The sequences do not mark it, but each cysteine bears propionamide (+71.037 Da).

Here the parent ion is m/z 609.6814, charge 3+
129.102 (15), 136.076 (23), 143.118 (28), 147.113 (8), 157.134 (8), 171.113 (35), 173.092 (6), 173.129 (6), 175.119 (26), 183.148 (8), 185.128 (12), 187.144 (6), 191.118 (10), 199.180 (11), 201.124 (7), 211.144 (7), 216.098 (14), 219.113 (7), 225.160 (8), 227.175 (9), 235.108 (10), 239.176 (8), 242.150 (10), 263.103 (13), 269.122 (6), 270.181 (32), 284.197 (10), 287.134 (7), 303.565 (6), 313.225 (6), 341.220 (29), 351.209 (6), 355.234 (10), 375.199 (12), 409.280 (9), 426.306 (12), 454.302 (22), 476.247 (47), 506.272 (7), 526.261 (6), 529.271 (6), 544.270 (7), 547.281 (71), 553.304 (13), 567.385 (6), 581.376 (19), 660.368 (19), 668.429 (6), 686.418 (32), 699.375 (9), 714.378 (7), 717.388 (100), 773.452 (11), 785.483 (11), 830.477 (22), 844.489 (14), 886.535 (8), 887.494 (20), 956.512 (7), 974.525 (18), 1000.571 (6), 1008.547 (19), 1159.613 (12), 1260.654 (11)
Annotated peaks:
175.119 → y1+
375.199 → y3+
476.247 → y4+
547.281 → y5+
660.368 → y6+
717.388 → y7+
830.477 → y8+
887.494 → y9+
974.525 → y10+
1159.613 → y13+
1260.654 → y14+
171.113 → b2+
270.181 → b3+
341.220 → b4+
454.302 → b5+
567.385 → b6+
668.429 → b7+
287.134 → y2-NH3+
529.271 → y5-H2O+
699.375 → y7-H2O+
956.512 → y10-H2O+
143.118 → a2+
313.225 → a4+
426.306 → a5+
157.134 → internal AL-CO
173.092 → internal AT
185.128 → internal AL
199.180 → internal LI-CO
216.098 → internal TGG
227.175 → internal LI
242.150 → internal GLA
284.197 → internal LVA
355.234 → internal LGLA
Best match: GLVALITGGASGLGLATAER, probability 0.99
Chemical formula: C79H139N23O26; Theoretical neutral mass: 1826.0262 Da; Precursor mass error: -2.1 ppm; Intensity explained: 67%; Bond coverage: 15 of 19; Taxon: Bos taurus; Observed mass: 1826.022 Da

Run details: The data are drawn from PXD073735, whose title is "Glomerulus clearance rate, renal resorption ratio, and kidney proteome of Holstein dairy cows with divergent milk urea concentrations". The sample derives from Bos taurus. Sample details: strain: German Holstein; material: kidney cortex and medulla; medium: total mixed ration, 15% crude protein. Digestion was done with trypsin. The instrument was Q Exactive HF.